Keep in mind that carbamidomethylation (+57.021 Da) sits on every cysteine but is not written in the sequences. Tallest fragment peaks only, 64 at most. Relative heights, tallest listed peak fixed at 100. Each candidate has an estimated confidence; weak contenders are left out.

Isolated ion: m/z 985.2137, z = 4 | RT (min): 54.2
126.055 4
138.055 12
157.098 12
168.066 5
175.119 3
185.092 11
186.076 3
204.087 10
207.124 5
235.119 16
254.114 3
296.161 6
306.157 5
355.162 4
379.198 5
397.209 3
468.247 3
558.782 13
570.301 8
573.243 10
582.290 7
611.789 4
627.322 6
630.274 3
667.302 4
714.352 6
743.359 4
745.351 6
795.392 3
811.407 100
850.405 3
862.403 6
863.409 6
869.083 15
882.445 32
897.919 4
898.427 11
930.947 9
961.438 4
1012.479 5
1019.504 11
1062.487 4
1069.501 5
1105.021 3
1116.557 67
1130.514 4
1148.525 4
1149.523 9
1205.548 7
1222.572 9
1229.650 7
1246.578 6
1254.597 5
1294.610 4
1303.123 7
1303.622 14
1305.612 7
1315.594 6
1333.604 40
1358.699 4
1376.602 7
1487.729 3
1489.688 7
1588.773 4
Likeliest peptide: SPSTSSTIHSYGQPPTTANYGSQTEELPHAPSGPPGSGR
Chance of being right: 0.99
Theoretical neutral mass: 3936.8151 Da
Error: +2.7 ppm
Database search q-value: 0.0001
Source protein: Protein bassoon (Bsn, O88737)
Location: 1414-1452
Explained peaks: 811.407 = y9, 1116.557 = y12, 1333.604 = b13, 882.445 = y10, 235.119 = internal-PH, 869.083 = y26 3+, 1303.622 = y26 2+ isotope, 558.782 = y12 2+, 157.098 = a2, 898.427 = b9, 185.092 = b2, 1019.504 = y11, 930.947 = y19 2+, 570.301 = y6, 1229.650 = y13, 1205.548 = b12, 1303.123 = y26 2+, 1305.612 = a13, 582.290 = internal-PPTTAN, 627.322 = y7, 1315.594 = b13-H2O, 296.161 = internal-PPT, 714.352 = y8, 1254.597 = y25 2+, 1012.479 = y20 2+, 207.124 = internal-PH-CO, 306.157 = internal-PHA, 1069.501 = y21 2+, 1148.525 = b11, 355.162 = b4-H2O, 1130.514 = b11-H2O, 1588.773 = y16, 667.302 = b13 2+, 1294.610 = y26-NH3 2+, 743.359 = b8-H2O, 397.209 = internal-PPTT, 254.114 = b3-H2O, 468.247 = internal-PPTTA, 1487.729 = y15, 850.405 = y17-NH3 2+, 630.274 = b7-H2O, 1105.021 = y22 2+, 175.119 = y1

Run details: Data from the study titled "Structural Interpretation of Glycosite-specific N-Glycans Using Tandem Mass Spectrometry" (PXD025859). Experimental condition: organism: Mus musculus; material: brain; treatment: hexosaminidase. Proteolysis: trypsin. Recorded with HCD fragmentation (instrument: Orbitrap Fusion Lumos).